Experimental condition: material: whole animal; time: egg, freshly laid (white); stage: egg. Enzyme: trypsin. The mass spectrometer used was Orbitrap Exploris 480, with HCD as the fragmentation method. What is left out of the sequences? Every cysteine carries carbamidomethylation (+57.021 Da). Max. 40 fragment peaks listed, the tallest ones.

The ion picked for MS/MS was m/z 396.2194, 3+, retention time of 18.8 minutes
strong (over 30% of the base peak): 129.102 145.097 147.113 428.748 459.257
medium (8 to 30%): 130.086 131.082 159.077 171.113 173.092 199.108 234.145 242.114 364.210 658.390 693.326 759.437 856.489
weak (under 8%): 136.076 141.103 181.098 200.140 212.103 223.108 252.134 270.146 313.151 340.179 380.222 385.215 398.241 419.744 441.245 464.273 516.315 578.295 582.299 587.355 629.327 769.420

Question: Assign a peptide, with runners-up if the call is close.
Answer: {"TASAPTAKPGSAK": "confident"}

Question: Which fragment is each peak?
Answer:
129.102  y1-H2O
130.086  y1-NH3
131.082  int. AS-CO
145.097  a2
147.113  y1
159.077  int. AS
171.113  int. PT-CO
173.092  b2
181.098  int. PT-H2O
199.108  int. PT
200.140  y2-H2O
242.114  b3-H2O
252.134  int. APT-H2O
270.146  int. APT
313.151  b4-H2O
380.222  y8++
398.241  int. PTAK
419.744  y9-H2O++
428.748  y9++
441.245  y5-H2O
459.257  y5
587.355  y6
658.390  y7
759.437  y8
856.489  y9

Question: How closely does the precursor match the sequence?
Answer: Error +0.9 ppm vs. calculated m/z 396.2191.

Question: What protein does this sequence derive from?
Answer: Ribosomal protein L23A (RpL23A, Q5UAR5), residues 147 to 159.

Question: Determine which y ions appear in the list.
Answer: y1, y5, y6, y7, y8 and y9.

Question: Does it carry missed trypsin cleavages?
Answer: No.